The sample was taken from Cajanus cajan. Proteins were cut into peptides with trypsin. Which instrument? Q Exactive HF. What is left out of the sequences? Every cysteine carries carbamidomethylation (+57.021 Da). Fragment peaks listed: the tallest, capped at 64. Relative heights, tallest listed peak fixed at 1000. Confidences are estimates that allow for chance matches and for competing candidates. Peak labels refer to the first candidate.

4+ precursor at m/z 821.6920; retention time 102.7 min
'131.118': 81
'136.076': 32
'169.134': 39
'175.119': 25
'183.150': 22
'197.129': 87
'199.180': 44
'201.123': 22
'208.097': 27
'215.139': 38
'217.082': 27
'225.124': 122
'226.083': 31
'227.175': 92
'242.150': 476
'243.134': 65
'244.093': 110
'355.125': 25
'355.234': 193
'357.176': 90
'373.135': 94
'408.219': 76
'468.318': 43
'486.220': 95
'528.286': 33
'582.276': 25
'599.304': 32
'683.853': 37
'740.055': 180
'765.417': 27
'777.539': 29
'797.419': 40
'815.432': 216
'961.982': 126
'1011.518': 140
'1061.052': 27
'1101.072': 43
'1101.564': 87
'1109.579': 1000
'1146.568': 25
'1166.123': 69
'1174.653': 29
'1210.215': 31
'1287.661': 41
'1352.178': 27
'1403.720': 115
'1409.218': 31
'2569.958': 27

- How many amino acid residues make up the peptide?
  28 residues long.

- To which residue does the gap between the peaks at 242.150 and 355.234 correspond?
  Difference 113.084, in line with leucine or isoleucine (L/I) (residue mass 113.084).

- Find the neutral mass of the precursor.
  The expression (m/z − 1.00728) × 4 evaluates to 3282.739 Da.

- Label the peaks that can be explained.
  int. PV-CO (169.134), y1 (175.119), int. PV (197.129), int. II-CO (199.180), int. SL (201.123), int. LE-CO (215.139), b2-NH3 (225.124), int. EN-H2O (226.083), int. II (227.175), b2 (242.150), int. LE (243.134), int. EN (244.093), int. ENE-H2O (355.125), b3 (355.234), int. LEN (357.176), int. ENE (373.135), y6^2+ (408.219), b4 (468.318), int. LENE (486.220), y4 (528.286), y11^2+ (683.853), y19^3+ (740.055), y13^2+ (797.419), y6 (815.432), y16^2+ (961.982), y17^2+ (1011.518), y18^2+ (1061.052), y19-NH3^2+ (1101.072), y19-NH3^2+ isotope (1101.564), y19^2+ (1109.579), y20^2+ (1166.123), y22^2+ (1287.661), y23^2+ (1352.178)

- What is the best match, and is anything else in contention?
  LQIILENEIPVVSNQVQHSLVDMRPQQR (very strong, 99%)